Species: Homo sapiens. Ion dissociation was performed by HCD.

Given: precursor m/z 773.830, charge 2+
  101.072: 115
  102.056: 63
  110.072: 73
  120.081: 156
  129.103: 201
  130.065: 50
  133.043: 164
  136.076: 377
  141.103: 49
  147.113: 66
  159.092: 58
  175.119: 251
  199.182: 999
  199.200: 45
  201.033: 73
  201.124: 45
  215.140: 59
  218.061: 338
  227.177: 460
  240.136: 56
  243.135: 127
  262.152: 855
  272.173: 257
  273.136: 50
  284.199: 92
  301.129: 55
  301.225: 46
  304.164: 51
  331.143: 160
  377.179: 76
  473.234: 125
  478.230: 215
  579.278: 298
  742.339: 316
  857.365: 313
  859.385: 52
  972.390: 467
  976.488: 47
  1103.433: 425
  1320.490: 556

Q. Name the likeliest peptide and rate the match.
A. {"LLGC[+57.0215]MDDYTTDSR": "very high"}

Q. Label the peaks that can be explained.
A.
- 175.12: y1
- 262.15: y2
- 377.18: y3
- 478.23: y4
- 579.28: y5
- 742.34: y6
- 857.37: y7
- 972.39: y8
- 1103.43: y9
- 1320.49: y11
- 227.18: b2
- 284.20: b3
- 199.18: a2
- 218.06: internal-GC[+57.0215]
- 331.14: internal-LGC[+57.0215]
- 133.04: imm(C(cam))
- 136.08: imm(Y)